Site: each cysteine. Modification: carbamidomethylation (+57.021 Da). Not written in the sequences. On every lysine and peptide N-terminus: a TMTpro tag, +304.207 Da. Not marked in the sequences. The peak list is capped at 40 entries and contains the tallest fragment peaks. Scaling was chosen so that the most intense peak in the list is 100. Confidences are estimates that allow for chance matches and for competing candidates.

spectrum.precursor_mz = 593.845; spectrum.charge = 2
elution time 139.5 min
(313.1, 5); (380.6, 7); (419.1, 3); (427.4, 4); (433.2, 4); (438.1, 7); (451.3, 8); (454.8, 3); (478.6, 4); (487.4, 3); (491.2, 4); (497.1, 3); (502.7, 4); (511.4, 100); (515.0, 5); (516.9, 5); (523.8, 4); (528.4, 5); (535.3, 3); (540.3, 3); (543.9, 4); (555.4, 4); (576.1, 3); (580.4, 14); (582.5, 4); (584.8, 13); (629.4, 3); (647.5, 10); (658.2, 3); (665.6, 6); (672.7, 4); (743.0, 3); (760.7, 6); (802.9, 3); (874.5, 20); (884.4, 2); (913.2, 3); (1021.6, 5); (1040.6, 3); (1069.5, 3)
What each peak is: y2 at 313.1, b1 at 433.2, y4 at 540.3, p-H2O++ at 584.8, b3-H2O at 629.4, b3 at 647.5, b5 at 874.5, b6 at 1021.6
Shortlist:
- QTLLNFF (prob. 99%)
Theoretical neutral mass: 1185.6718 Da; Share of listed intensity explained: 21%; Cleavages seen: 4 of 6; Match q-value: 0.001; Species: Mus musculus; Observed mass: 1185.675 Da

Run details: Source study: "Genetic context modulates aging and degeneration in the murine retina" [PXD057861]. Taxon: Mus musculus. Experimental condition: material: retina; mixed conditions: nine mouse strains at 4, 12 and 18 months, both sexes, plus pooled carrier channel. For digestion, trypsin was used. Instrument and fragmentation method: Orbitrap Eclipse, CID. Fragment masses are of low resolution, good to about 0.5 m/z.